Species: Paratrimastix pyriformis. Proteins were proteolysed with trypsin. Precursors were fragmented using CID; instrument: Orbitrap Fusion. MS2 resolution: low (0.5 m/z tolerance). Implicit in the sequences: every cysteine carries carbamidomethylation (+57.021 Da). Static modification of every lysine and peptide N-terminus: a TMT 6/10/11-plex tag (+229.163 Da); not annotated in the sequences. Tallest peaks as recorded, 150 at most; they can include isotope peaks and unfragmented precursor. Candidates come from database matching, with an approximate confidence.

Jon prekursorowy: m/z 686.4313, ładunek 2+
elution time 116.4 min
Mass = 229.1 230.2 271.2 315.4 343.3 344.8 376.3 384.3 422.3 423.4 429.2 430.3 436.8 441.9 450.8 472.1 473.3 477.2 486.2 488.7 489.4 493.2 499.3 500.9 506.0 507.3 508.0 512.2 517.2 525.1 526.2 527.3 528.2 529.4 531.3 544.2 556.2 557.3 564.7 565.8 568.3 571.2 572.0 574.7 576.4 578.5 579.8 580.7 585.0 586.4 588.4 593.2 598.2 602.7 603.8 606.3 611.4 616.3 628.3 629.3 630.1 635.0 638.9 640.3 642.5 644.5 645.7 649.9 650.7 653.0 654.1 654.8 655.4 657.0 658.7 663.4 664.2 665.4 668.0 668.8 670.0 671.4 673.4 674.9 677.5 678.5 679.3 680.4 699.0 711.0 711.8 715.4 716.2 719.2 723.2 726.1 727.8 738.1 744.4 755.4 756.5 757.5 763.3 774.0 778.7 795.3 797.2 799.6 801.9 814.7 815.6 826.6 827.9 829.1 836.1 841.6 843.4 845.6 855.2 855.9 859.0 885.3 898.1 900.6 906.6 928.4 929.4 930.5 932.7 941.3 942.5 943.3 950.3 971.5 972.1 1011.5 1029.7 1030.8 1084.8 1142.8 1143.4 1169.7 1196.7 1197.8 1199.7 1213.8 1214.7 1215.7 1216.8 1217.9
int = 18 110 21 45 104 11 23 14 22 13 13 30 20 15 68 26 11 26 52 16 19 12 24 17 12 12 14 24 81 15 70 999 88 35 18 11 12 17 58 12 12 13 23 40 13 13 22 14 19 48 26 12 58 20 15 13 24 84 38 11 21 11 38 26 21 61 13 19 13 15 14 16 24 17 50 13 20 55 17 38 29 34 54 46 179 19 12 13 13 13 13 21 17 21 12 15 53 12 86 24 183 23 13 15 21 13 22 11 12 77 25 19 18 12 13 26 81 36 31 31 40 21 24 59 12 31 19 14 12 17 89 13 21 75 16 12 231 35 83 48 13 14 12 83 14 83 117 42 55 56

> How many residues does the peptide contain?
Number of residues: 12.

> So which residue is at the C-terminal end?
Arginine, R.

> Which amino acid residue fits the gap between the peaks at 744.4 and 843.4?
Gap: 99.0 | Match: valine (V) | Residue mass: 99.1

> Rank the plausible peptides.
LSSVGAVGALLR (prob. 0.99)

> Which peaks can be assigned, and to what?
271.2 y2-NH3+; 343.3 b1+; 430.3 b2+; 499.3 b3-H2O+; 517.2 b3+; 588.4 a4+; 611.4 y6-NH3+; 616.3 b4+; 628.3 y6+; 629.3 y6+ iso1; 655.4 b5-H2O+; 673.4 b5+; 677.5 precursor-H2O++; 744.4 b6+; 756.5 y8+; 757.5 y8+ iso1; 843.4 b7+; 900.6 b8+; 942.5 y10+; 971.5 b9+; 1029.7 y11+; 1030.8 y11+ iso1; 1084.8 b10+; 1197.8 b11+

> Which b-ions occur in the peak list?
b1, b2, b3, b4, b5, b6, b7, b8, b9, b10 and b11.

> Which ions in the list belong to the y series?
y6, y8, y10 and y11.

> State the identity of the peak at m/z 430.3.
m/z 430.3 corresponds to b2+, i.e. the first 2 residues (LS), charge 1+.